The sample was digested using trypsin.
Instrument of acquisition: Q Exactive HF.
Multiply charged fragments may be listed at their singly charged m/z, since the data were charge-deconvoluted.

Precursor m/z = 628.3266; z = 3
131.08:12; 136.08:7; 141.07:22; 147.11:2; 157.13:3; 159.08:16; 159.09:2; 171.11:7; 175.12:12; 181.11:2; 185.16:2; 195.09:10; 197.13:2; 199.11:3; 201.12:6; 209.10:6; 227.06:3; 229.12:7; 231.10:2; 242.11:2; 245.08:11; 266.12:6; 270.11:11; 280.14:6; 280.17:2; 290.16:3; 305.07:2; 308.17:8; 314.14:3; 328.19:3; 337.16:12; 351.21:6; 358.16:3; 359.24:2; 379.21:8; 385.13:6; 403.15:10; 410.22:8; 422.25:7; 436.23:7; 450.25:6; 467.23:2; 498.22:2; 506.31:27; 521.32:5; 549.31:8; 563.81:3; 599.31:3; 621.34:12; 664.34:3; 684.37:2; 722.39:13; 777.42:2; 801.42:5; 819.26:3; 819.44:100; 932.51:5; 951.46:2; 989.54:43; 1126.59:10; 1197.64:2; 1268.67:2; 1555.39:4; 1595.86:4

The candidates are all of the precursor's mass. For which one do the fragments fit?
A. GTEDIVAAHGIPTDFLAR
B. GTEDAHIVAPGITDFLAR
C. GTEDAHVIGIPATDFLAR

The answer is A. Matching b and y ions: 18 for A, 9 for B and 8 for C.

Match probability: 99%
Peak identities:
- 131.08: a2
- 141.07: b2-H2O
- 159.08: b2
- 171.11: internal-VA
- 175.12: y1
- 181.11: internal-AH-CO
- 195.09: internal-HG
- 199.11: internal-PT
- 201.12: internal-DI-CO
- 209.10: internal-AH
- 227.06: internal-ED-H2O
- 229.12: internal-DI
- 231.10: internal-TE
- 245.08: internal-ED
- 266.12: internal-AHG
- 270.11: b3-H2O
- 280.14: internal-AAH
- 308.17: internal-HGI
- 314.14: internal-PTD
- 328.19: internal-DIV
- 337.16: internal-AAHG
- 358.16: internal-EDI
- 359.24: y3
- 379.21: internal-VAAH
- 385.13: b4-H2O
- 403.15: b4
- 410.22: y7^2
- 467.23: b10-H2O^2
- 498.22: b5-H2O
- 506.31: y4
- 563.81: y10^2
- 621.34: y5
- 684.37: y13^2
- 722.39: y6
- 801.42: y7-H2O
- 819.44: y7
- 932.51: y8
- 951.46: b10
- 989.54: y9
- 1126.59: y10
- 1197.64: y11
- 1268.67: y12
- 1595.86: y15